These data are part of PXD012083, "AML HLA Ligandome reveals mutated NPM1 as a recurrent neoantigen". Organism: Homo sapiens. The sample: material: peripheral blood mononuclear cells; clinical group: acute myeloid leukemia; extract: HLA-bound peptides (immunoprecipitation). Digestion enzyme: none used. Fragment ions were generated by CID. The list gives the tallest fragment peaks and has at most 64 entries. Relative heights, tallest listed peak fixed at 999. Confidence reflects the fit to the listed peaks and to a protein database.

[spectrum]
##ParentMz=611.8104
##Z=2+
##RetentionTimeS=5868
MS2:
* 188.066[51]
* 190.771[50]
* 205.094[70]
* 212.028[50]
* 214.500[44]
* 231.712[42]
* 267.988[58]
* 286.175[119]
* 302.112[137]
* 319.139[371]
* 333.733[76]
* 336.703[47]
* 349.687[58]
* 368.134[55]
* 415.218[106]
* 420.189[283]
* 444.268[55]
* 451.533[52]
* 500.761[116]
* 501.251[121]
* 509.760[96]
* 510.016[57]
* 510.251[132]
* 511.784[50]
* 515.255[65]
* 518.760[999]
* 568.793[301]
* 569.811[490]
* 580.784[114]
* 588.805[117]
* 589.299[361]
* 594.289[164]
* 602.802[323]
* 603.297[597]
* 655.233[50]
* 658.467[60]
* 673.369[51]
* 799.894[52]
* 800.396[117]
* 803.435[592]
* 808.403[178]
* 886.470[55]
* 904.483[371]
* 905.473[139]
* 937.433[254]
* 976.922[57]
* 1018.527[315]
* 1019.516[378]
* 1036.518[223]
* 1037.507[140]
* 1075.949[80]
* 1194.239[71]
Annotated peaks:
205.094 y(1)
319.139 y(2)
420.189 y(3)
808.403 y(6)
937.433 y(7)
1036.518 y(8)
518.760 y(8)++
286.175 b(3)
415.218 b(4)
803.435 b(7)
904.483 b(8)
1018.527 b(9)
509.760 b(9)++
302.112 y(2)-NH3
515.255 y(4)-H2O
510.251 y(8)-NH3++
886.470 b(8)-H2O
500.761 b(9)-H2O++
501.251 b(9)-NH3++
602.802 prec-H2O++
603.297 prec-NH3++
Matches: {"SVVEKM[Oxidation]LTNW": "high"}
PTMs: oxidation on M6; Error: -0.1 ppm; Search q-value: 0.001; Stretches of unproven order: S1-V2, K5-L7